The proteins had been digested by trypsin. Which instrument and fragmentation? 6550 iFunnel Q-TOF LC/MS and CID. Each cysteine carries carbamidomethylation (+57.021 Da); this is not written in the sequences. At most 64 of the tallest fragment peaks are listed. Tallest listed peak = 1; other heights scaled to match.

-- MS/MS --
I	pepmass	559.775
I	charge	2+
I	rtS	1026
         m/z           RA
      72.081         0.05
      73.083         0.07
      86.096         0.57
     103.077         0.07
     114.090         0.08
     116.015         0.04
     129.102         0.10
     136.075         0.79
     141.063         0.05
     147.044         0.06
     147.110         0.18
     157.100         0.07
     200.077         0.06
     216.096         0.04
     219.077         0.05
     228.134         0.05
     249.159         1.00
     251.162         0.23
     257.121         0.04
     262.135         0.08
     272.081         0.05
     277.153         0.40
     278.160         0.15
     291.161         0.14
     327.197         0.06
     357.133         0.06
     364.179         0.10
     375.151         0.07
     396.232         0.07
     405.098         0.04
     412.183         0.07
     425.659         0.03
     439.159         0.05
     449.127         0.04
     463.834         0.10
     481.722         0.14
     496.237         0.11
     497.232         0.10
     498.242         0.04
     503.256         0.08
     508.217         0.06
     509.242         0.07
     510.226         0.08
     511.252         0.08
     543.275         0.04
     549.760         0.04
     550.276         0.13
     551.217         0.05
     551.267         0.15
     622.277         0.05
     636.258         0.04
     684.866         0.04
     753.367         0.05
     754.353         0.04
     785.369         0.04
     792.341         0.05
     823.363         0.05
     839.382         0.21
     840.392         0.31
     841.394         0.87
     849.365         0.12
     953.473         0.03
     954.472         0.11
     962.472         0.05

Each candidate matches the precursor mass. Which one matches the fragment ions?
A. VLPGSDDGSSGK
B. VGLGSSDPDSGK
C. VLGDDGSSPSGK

It is B, VGLGSSDPDSGK. b and y ions that find a matching peak: 3 for A, 9 for B and 4 for C.

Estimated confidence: highly likely, 90%
Interpreted peaks: 72.081 [imm V] | 86.096 [imm L/I] | 129.102 [a2] | 147.110 [y1] | 157.100 [b2] | 228.134 [GLG internal] | 291.161 [y3] | 327.197 [b4] | 396.232 [b5-H2O] | 481.722 [y10^2] | 503.256 [y5] | 510.226 [y11^2] | 551.267 [p-NH3^2] | 792.341 [y8] | 849.365 [y9]